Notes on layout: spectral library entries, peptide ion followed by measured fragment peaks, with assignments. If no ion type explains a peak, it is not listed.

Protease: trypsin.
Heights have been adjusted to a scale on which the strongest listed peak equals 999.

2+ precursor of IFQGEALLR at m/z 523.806
BEGIN PEAKS
333.157 | 19 = internal-FQG
371.194 | 24 = internal-GEAL
384.720 | 24 = y7-H2O++
386.167 | 22 = internal-QGEA
401.286 | 17 = y3+
472.323 | 208 = y4+
583.351 | 27 = y5-H2O+
601.371 | 110 = y5+
628.320 | 19 = b6-H2O+
640.372 | 70 = y6-H2O+
646.317 | 61 = b6+
658.392 | 999 = y6+
768.421 | 485 = y7-H2O+
786.447 | 946 = y7+
916.486 | 34 = y8-NH3+
933.519 | 346 = y8+
END PEAKS
Match probability: 99%

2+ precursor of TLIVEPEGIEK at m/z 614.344
BEGIN PEAKS
215.136 | 104 = b2+
258.142 | 34 = y2-H2O+
276.148 | 30 = y2+
284.123 | 49 = internal-PEG
328.219 | 82 = b3+
342.198 | 47 = internal-IVE
446.250 | 79 = y4+
672.354 | 999 = y6+
783.385 | 304 = y7-H2O+
801.398 | 418 = y7+
900.465 | 881 = y8+
995.557 | 35 = y9-H2O+
1013.545 | 657 = y9+
1126.625 | 30 = y10+
END PEAKS
Match probability: 99%

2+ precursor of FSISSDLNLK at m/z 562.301
BEGIN PEAKS
235.104 | 49 = b2+
290.098 | 73 = internal-SSD
356.227 | 49 = y3-H2O+
374.237 | 189 = y3+
430.193 | 39 = internal-SDLN
480.246 | 36 = y9-NH3++
487.319 | 133 = y4+
602.347 | 77 = y5+
689.377 | 209 = y6+
758.409 | 49 = y7-H2O+
759.382 | 35 = y7-NH3+
776.414 | 999 = y7+
871.487 | 34 = y8-H2O+
889.490 | 523 = y8+
959.490 | 37 = b9-H2O+
976.530 | 282 = y9+
END PEAKS
Match probability: 99%

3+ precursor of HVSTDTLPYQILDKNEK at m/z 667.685
BEGIN PEAKS
389.184 | 230 = internal-PYQ
405.165 | 266 = internal-STDT
471.255 | 150 = internal-LDKN
485.759 | 195 = y8-NH3++
500.288 | 176 = y4-H2O+
518.296 | 130 = y4+
623.283 | 280 = b6-H2O+
624.348 | 394 = y10++
633.324 | 348 = y5+
641.294 | 645 = b6+
728.400 | 103 = y6-H2O+
736.365 | 395 = b7-H2O+
746.410 | 532 = y6+
754.373 | 999 = b7+
851.420 | 96 = b8+
859.478 | 541 = y7+
970.520 | 78 = y8-NH3+
986.496 | 97 = a9+
987.541 | 247 = y8+
1014.493 | 141 = b9+
1247.647 | 141 = y10+
END PEAKS
Match probability: 99%

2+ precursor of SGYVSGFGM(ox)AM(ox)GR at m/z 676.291
BEGIN PEAKS
308.122 | 165 = b3+
349.148 | 63 = internal-SGFG
401.171 | 43 = y7++
407.198 | 46 = b4+
409.151 | 58 = internal-GFGM(ox)
429.684 | 40 = y8++
450.212 | 56 = y4+
551.245 | 120 = b6+
654.263 | 426 = y6+
794.360 | 213 = y8-CH4SO+
801.343 | 85 = y7+
858.351 | 510 = y8+
881.390 | 999 = y9-CH4SO+
945.388 | 618 = y9+
1044.442 | 111 = y10+
END PEAKS
Match probability: 99%